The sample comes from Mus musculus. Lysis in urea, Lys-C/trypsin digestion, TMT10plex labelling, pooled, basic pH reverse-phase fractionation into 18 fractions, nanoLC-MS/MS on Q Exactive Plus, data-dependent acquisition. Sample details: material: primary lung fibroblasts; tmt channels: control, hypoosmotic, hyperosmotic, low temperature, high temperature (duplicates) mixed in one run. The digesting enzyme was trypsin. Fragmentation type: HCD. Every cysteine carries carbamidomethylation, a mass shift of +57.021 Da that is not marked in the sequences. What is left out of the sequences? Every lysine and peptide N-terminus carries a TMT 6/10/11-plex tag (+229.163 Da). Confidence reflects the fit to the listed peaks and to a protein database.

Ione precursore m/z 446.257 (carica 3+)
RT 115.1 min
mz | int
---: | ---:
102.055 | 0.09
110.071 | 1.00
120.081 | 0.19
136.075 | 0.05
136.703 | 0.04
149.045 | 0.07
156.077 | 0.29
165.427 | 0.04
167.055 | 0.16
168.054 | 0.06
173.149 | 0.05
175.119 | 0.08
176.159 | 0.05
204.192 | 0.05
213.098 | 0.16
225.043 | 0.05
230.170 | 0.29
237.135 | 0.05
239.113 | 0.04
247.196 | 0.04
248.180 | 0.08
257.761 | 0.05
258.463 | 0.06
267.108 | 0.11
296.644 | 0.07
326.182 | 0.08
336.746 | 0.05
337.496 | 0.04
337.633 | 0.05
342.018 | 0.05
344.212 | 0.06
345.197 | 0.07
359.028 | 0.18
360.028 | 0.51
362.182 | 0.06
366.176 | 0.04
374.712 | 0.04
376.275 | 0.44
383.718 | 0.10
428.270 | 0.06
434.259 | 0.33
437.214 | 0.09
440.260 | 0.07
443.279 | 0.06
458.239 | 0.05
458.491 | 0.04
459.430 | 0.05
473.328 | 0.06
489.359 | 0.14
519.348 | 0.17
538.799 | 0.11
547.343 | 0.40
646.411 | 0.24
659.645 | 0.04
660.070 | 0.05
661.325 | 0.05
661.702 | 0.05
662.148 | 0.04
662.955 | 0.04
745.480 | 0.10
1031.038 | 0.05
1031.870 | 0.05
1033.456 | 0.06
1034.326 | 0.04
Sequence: FGIVVHELGH
Probability: 99%
Other contenders: n/a
Modified residues: only the fixed ones | Formula: C60[13C]4H98N15[15N]O15 | Backbone bonds with an ion: 7 of 9 | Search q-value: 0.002 | Measured neutral mass: 1335.749 Da | Specificity: one end was not made by the enzyme | Stretches of unproven order: F1-G2, H6-E7
Matched peaks: 156.077 is y1 | 213.098 is y2 | 326.182 is y3 | 296.644 is y5²⁺ | 434.259 is b2 | 547.343 is b3 | 646.411 is b4 | 745.480 is b5 | 437.214 is y4-H2O | 519.348 is a3 | 237.135 is VH internal | 239.113 is HE-CO internal | 267.108 is HE internal | 366.176 is VHE internal | 102.055 is imm. E | 110.071 is imm. H | 120.081 is imm. F | 230.170 is intact tag